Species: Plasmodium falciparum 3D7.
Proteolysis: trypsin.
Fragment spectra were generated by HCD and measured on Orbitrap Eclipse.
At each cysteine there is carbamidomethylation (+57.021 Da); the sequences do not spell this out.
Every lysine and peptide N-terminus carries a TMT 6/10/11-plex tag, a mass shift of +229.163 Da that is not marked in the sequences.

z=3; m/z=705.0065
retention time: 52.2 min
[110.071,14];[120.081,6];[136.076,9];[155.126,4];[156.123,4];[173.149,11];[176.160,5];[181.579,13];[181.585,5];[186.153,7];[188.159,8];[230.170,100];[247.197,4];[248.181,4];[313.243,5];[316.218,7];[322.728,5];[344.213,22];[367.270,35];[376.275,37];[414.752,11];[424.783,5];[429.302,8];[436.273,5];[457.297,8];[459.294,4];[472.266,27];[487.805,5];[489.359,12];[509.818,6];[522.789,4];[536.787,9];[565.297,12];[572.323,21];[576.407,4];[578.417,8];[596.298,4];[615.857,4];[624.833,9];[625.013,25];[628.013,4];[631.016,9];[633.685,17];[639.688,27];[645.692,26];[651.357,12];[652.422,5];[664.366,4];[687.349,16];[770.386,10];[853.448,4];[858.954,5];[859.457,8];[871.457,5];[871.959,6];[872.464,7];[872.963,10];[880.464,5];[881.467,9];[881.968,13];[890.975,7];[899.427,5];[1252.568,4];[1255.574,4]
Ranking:
1. NIDDT[Phospho]ETS[Phospho]DKK | 90%
Elemental formula: C74[13C]12H146N17[15N]3O36P2
Theoretical neutral mass: 2111.9997 Da
Explained intensity: 40%
Source protein: Uncharacterized protein (PF3D7_1345400, A0A5K1K9F6)
Residues: 644-654
Protein's organism: Plasmodium falciparum
Measured neutral mass: 2111.998 Da
What each peak is: 230.170 = whole tag, 376.275 = y1, 367.270 = y2^2, 344.213 = b1, 572.323 = b3, 687.349 = b4, 770.386 = b5-98, 457.297 = b2, 429.302 = a2, 316.218 = a1, 509.818 = y5-98^2, 424.783 = y3^2, 899.427 = b6-98, 459.294 = y4-98^2